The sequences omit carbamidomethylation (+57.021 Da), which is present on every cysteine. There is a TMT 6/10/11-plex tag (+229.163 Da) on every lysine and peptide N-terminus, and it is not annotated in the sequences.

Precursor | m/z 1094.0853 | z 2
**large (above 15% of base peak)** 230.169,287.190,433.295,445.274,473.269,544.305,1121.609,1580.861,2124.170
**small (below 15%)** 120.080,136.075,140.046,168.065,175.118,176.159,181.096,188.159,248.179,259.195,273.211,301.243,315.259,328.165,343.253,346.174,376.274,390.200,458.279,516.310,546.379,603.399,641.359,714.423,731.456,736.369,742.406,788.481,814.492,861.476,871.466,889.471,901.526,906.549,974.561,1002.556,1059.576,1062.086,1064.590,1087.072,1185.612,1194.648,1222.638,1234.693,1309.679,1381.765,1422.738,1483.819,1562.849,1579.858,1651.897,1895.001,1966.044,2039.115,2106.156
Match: GWAPTFIGYSM(ox)QGLGK 0.99
Theoretical neutral mass: 2186.1600 Da; Explained intensity: 66%; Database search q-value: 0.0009; From protein: Phosphate carrier protein, mitochondrial (NEMVEDRAFT_v1g194342, A7SWV8); Protein positions: 112-127
Assigned peaks: 120.080 (imm. F), 136.075 (imm. Y), 230.169 (intact tag), 259.195 (a1), 287.190 (b1), 328.165 (internal-PTF-H2O), 346.174 (internal-PTF), 376.274 (y1), 433.295 (y2), 445.274 (a2), 473.269 (b2), 516.310 (a3), 544.305 (b3), 546.379 (y3), 603.399 (y4), 641.359 (b4), 731.456 (y5), 742.406 (b5), 814.492 (y6-CH4SO), 861.476 (a6), 871.466 (b6-H2O), 889.471 (b6), 901.526 (y7-CH4SO), 974.561 (a7), 1002.556 (b7), 1059.576 (b8), 1062.086 (parent-CH4SO(2+)), 1064.590 (y8-CH4SO), 1121.609 (y9-CH4SO), 1185.612 (y9), 1194.648 (a9), 1222.638 (b9), 1234.693 (y10-CH4SO), 1309.679 (b10), 1381.765 (y11-CH4SO), 1579.858 (y13-CH4SO)

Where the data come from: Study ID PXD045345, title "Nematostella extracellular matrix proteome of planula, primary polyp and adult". The analysed material came from Nematostella vectensis. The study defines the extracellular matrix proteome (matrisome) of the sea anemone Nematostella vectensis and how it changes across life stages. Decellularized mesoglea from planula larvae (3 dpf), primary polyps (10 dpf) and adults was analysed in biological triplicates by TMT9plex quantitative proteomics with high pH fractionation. Sample conditions: material: decellularized mesoglea (extracellular matrix). The protein sample was treated with trypsin for digestion. MS/MS acquired on Q Exactive.